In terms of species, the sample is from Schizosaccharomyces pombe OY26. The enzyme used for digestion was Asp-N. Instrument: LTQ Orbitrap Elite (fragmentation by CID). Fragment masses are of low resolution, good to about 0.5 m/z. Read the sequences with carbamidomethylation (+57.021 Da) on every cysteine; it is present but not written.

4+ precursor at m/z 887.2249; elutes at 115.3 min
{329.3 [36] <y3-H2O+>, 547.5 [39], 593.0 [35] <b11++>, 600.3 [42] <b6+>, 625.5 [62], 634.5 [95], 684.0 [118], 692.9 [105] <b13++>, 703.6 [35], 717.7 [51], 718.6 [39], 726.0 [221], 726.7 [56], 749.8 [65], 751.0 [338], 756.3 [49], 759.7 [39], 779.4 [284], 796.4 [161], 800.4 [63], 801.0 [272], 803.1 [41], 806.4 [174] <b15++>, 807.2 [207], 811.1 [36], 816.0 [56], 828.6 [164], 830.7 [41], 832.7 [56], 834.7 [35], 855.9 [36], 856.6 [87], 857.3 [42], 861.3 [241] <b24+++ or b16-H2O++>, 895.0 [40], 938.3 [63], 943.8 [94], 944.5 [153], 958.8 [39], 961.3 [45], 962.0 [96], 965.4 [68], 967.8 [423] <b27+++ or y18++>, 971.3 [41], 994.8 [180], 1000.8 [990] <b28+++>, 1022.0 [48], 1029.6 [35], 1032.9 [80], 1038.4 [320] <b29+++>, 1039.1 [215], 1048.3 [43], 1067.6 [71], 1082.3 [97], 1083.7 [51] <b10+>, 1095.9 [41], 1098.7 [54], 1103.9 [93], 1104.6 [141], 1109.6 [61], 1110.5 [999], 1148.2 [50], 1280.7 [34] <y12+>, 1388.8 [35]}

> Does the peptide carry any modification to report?
Negative.

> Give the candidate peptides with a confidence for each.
{"DASVKVPAEWTTVNIKPKDSVSEVTFAVLSQLS": "98%"}